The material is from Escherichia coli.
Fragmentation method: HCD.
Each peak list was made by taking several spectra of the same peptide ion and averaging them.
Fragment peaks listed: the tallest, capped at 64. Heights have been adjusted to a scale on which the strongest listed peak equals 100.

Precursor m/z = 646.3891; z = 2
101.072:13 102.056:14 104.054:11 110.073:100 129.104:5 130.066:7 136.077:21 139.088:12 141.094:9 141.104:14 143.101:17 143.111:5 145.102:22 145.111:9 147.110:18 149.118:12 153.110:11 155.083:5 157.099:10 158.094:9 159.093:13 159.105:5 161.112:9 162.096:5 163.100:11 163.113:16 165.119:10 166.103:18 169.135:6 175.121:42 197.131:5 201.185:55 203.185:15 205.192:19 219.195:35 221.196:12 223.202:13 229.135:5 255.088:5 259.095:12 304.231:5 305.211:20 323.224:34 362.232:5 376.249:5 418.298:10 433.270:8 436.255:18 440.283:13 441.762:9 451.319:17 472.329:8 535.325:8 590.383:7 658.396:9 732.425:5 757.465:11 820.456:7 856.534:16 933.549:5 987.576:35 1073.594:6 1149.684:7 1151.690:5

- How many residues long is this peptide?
  9 residues long.

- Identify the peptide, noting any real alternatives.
    [iTRAQ8plex]-MVVGELLAR, 0.99

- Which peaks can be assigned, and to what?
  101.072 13 ?
102.056 14 imm(E)
104.054 11 imm(M)
110.073 100 ?
129.104 5 ?
130.066 7 ?
136.077 21 ?
139.088 12 ?
141.094 9 ?
141.104 14 ?
143.101 17 ?
143.111 5 ?
145.102 22 ?
145.111 9 ?
147.110 18 ?
149.118 12 ?
153.110 11 ?
155.083 5 ?
157.099 10 ?
158.094 9 y(1)-NH3
159.093 13 ?
159.105 5 ?
161.112 9 ?
162.096 5 ?
163.100 11 ?
163.113 16 ?
165.119 10 ?
166.103 18 ?
169.135 6 ?
175.121 42 y(1)
197.131 5 ?
201.185 55 ?
203.185 15 ?
205.192 19 ?
219.195 35 ?
221.196 12 ?
223.202 13 ?
229.135 5 y(2)-NH3
255.088 5 ?
259.095 12 ?
304.231 5 ?
305.211 20 cleaved tag
323.224 34 ?
362.232 5 ?
376.249 5 ?
418.298 10 ?
433.270 8 ?
436.255 18 b(1)
440.283 13 ?
441.762 9 ?
451.319 17 ?
472.329 8 y(4)
535.325 8 b(2)
590.383 7 ?
658.396 9 y(6)
732.425 5 ?
757.465 11 y(7)
820.456 7 b(5)
856.534 16 y(8)
933.549 5 b(6)
987.576 35 ?
1073.594 6 ?
1149.684 7 ?
1151.690 5 ?

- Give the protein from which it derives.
  3-ketoacyl-CoA thiolase FadI (fadI, P76503), residues 43 to 51.

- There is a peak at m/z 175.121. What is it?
  m/z 175.121 is labelled y(1), which refers to the last residue (R), charge 1+.

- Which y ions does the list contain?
  y1, y4, y6, y7 and y8.

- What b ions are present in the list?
  b1, b2, b5 and b6.